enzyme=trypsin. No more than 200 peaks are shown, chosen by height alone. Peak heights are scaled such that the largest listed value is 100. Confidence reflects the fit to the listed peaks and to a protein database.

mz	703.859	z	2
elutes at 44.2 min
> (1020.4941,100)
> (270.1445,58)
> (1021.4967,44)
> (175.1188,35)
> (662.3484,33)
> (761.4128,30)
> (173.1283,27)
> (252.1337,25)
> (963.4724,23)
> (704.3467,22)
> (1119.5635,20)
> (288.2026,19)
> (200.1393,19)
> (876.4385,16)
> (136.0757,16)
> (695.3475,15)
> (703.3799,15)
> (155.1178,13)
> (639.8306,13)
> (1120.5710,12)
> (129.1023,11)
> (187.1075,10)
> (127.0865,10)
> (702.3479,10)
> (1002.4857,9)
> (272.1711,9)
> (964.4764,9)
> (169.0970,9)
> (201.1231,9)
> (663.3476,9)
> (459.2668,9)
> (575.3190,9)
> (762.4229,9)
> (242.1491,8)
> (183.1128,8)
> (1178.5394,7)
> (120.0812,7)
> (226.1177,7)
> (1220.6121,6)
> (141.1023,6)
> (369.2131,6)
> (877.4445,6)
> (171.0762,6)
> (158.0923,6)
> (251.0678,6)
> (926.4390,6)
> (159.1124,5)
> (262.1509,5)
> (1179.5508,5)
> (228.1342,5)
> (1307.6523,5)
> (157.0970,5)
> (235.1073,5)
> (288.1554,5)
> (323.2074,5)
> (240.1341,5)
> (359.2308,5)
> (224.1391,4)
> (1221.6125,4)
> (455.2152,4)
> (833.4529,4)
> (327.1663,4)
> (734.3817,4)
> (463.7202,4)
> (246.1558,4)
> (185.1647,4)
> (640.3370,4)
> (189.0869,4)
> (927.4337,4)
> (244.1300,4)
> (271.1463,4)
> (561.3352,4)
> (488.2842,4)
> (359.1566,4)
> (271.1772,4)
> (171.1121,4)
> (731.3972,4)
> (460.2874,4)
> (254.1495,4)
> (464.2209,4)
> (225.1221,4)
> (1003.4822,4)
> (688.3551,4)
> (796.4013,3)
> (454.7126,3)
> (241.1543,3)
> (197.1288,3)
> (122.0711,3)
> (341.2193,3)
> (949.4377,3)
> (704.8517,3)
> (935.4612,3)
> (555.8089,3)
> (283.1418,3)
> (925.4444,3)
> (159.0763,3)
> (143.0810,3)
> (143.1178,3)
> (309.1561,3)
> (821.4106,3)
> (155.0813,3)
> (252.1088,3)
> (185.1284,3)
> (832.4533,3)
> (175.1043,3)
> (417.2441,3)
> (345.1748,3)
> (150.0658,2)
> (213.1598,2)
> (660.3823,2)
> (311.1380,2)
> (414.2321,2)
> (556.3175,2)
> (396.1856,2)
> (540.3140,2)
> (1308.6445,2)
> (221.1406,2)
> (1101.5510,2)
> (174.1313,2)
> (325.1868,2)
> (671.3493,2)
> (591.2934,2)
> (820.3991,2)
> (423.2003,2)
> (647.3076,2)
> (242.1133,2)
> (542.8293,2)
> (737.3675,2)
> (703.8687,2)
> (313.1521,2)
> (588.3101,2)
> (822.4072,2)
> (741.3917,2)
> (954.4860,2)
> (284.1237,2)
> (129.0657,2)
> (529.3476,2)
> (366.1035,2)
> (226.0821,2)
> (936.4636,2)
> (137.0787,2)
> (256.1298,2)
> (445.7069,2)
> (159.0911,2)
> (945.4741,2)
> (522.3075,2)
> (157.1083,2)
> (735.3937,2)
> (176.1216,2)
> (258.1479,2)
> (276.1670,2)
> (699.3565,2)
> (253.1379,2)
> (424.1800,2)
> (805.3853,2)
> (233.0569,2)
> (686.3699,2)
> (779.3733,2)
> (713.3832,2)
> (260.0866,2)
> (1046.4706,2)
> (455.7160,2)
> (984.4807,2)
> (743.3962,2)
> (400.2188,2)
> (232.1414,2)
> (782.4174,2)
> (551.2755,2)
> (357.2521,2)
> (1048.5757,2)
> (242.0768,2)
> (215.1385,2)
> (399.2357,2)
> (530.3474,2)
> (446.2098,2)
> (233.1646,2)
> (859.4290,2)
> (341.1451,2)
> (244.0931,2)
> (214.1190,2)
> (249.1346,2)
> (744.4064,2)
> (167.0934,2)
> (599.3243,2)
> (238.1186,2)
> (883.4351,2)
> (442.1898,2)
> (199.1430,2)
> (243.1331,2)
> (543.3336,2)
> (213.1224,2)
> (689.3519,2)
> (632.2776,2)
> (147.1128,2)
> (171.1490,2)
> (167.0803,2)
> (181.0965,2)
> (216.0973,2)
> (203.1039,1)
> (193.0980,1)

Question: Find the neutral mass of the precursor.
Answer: 1405.703 Da, the result of (m/z minus 1.00728) times 2.

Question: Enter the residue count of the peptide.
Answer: Length: 14 residues.

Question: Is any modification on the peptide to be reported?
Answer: No, nothing to report.

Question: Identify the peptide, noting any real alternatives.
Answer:
- VSTVGSDVSSAELR (99%)

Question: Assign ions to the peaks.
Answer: 1020.49 [y10+], 270.14 [b3-H2O+], 1021.50 [y10+ iso1], 175.12 [y1+], 662.35 [y6+], 761.41 [y7+], 173.13 [int. TV-CO], 963.47 [y9+], 1119.56 [y11+], 288.20 [y2+], 876.44 [y8+], 695.35 [precursor-NH3++], 1120.57 [y11+ iso1], 129.10 [int. VG-CO], 187.11 [b2+], 1002.49 [y10-H2O+], 964.48 [y9+ iso1], 169.10 [b2-H2O+], 201.12 [int. TV], 663.35 [y6+ iso1], 575.32 [y5+], 762.42 [y7+ iso1], 183.11 [int. TV-H2O], 226.12 [int. VGS-H2O], 1220.61 [y12+], 369.21 [b4-H2O+], 877.44 [y8+ iso1], 171.08 [int. ST-H2O], 158.09 [y1-NH3+], 159.11 [a2+], 1307.65 [y13+], 157.10 [int. VG], 288.16 [b3+], 1221.61 [y12+ iso1], 189.09 [int. ST], 244.13 [int. VGS], 271.15 [b3-H2O+ iso1], 488.28 [y4+], 359.16 [int. VGSD], 271.18 [y2-NH3+], 225.12 [int. EL-H2O], 1003.48 [y10-H2O+ iso1], 159.08 [int. SA], 417.24 [y3+], 345.17 [int. STVG], 1308.64 [y13+ iso1], 1101.55 [y11-H2O+], 174.13 [int. TV-CO iso1], 157.11 [y1-H2O+], 176.12 [y1+ iso1], 260.09 [int. GSD], 400.22 [y3-NH3+], 551.28 [y11-H2O++], 242.08 [int. GSD-H2O], 215.14 [int. EL-CO], 399.24 [y3-H2O+], 243.13 [int. EL]